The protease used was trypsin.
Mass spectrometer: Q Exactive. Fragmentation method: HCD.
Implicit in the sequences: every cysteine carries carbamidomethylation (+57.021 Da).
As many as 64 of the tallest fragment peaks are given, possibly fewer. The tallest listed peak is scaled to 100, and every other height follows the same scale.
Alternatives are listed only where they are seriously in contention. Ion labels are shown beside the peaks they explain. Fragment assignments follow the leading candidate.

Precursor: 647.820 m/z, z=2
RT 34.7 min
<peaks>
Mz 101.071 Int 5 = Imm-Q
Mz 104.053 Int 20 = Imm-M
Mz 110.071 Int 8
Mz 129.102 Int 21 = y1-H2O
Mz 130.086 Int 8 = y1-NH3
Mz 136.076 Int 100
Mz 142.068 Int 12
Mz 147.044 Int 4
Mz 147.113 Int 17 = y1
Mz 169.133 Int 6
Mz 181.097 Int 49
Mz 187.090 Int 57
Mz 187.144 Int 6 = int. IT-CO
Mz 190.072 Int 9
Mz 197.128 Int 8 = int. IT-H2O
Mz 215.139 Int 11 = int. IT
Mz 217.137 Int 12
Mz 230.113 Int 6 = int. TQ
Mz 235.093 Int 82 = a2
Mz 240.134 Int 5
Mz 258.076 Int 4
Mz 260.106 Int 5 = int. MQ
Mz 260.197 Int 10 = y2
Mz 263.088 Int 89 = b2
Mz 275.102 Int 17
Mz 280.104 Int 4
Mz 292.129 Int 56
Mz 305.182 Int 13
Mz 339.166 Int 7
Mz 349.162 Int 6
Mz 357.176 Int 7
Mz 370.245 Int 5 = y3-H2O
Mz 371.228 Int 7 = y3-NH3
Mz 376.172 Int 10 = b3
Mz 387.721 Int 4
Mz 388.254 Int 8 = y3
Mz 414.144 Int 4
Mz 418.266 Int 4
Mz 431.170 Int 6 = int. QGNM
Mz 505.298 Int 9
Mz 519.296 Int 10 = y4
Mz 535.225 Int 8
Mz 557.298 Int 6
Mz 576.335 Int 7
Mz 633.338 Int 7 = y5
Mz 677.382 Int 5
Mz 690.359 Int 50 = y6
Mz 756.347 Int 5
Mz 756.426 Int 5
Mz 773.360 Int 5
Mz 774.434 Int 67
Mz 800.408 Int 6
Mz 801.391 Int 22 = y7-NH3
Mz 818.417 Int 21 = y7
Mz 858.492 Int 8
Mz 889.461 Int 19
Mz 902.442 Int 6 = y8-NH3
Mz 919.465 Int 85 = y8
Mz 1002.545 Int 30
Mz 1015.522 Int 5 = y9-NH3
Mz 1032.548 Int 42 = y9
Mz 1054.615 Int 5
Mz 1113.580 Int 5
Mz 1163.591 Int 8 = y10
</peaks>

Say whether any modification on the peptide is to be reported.
Negative.

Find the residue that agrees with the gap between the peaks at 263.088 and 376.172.
The spacing of 113.084 matches leucine or isoleucine (L/I), whose residue mass is 113.084.

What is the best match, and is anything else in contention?
MMITQGNMQLK
Posterior probability: 99%
Likely co-fragmented peptide: YQLDPTASISAK/2 at m/z 647.34, with b2 292.129, y3 305.182, y4 418.266, y5 505.298, y6 576.335, y7 677.382, y8 774.434, y9 889.461, y10 1002.545